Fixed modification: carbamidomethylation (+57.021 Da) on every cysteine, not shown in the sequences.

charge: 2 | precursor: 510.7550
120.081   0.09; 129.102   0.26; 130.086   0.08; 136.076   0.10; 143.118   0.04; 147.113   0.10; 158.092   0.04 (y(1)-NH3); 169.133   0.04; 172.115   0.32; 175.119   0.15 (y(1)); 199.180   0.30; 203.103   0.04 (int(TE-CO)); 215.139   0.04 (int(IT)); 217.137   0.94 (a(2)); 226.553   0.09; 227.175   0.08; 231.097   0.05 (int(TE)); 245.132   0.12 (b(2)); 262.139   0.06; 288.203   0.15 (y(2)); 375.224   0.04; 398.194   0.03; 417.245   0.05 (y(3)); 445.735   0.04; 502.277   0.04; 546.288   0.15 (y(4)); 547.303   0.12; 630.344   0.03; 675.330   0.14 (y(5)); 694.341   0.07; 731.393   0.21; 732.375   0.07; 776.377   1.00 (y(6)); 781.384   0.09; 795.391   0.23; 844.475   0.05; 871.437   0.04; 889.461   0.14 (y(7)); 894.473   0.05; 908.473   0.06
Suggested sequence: MITEEELR [99%]
Bond coverage: 7 of 7
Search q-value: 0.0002
Source protein: Pyridoxal phosphate homeostasis protein (Ferpe_0394, H9UAJ1)
Protein's organism: Fervidobacterium pennivorans
Observed mass: 1019.495 Da
Residues the ladder does not order: none
Another precursor seems to contribute: LLTM[+15.9949]TALDK, 2+, precursor 511.28. Ions: y(1) 147.113 | b(2) 227.175 | y(2) 262.139 | y(3) 375.224 | y(6) 694.341 | y(7) 795.391 | y(8) 908.473

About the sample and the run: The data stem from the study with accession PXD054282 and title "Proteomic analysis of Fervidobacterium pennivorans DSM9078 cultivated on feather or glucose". The biological material was derived from Fervidobacterium pennivorans DSM 9078. Conditions of this sample: strain: DSM 9078; genome: CP003260. The digestion used trypsin. Data were collected on Orbitrap Exploris 480.